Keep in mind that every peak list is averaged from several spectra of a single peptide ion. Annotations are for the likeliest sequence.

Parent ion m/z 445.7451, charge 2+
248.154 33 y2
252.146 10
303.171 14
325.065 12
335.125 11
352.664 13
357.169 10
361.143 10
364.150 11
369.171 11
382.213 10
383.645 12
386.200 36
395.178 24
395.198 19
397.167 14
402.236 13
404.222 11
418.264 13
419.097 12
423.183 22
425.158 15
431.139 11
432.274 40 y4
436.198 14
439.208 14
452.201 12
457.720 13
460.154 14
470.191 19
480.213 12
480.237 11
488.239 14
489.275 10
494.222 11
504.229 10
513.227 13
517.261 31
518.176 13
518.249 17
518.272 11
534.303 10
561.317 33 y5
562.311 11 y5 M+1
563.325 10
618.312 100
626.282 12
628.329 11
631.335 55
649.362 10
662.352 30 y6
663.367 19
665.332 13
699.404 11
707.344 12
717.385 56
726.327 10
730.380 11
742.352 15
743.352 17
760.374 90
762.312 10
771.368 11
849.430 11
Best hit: EVTEAITK
Reliability: good
Monoisotopic mass: 889.4757 Da
Order taken from the database: E1-V2, A5-I6, T7-K8

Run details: Species of origin: Zea mays. How were the ions fragmented? By CID.